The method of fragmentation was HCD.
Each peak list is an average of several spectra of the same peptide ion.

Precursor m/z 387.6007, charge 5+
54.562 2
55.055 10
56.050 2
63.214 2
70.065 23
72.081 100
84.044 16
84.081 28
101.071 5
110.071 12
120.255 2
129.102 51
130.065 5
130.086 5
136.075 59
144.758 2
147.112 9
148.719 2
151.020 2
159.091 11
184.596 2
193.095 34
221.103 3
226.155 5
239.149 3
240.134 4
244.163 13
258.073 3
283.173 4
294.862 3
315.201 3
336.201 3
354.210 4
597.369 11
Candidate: VGYMHWYQQKPGK[Oxidation]APK
Confidence: 0.60
Could also be: another sequence or form (prob. 0.40)
Matched peaks:
70.065 → Imm-P
72.081 → Imm-V
84.044 → Imm-Q-NH3
84.081 → Imm-K-NH3
101.071 → Imm-Q
110.071 → Imm-H
129.102 → a2
130.086 → y1-NH3
136.075 → Imm-Y
147.112 → y1
159.091 → Imm-W
226.155 → y2-H2O
244.163 → y2
283.173 → int KPG
315.201 → y3
354.210 → int QKP